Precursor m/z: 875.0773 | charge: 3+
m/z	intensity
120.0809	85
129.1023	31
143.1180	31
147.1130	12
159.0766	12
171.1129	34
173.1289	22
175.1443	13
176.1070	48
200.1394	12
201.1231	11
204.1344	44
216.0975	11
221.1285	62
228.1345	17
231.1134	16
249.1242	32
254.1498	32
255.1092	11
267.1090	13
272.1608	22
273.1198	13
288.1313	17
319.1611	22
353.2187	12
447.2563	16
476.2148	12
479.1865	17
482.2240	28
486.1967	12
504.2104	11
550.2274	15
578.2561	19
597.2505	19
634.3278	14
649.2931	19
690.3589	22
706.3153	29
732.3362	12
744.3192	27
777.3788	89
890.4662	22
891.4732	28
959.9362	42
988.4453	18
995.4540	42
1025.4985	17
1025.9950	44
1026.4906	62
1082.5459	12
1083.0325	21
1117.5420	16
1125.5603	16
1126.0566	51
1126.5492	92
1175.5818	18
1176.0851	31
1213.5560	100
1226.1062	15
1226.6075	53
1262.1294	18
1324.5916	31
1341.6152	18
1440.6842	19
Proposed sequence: FTGTNIAPDEHVQPQLMFDYDGK (confident, 99%)
Mods: none
Precursor error: +1.5 ppm
Bond coverage: 13 of 22
From protein: Pre-mRNA-splicing factor SLU7 (SLU7, O95391)
Protein's organism: Homo sapiens
Neutral mass: 2622.210 Da
Fragment assignments: y10 (1213.56); F immonium (120.08); a2 (221.13); y2 (204.13); y17^2 (995.45); y16^2 (959.94); b2 (249.12); y11-NH3 (1324.59); y1-H2O (129.10); int PDEHVQ (706.32); y4 (482.22); y6 (744.32); y3 (319.16); y5 (597.25); int PDEHV (578.26); y12 (1440.68); y11 (1341.62); y8 (988.45); int PDEH (479.19); b3-H2O (288.13); b2-H2O (231.11); int GTN (273.12); y1 (147.11); int PQLMFD (732.34); b5-NH3 (504.21); int GTN-H2O (255.11)

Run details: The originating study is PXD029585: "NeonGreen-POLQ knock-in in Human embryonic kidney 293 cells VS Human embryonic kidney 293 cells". The sample was obtained from Homo sapiens. Sample details: strain: HEK-293T; material: nuclear extract; extract: mNeonGreen-Trap immunoprecipitation. enzyme=trypsin. Fragmentation by HCD; spectra measured on Orbitrap Exploris 480.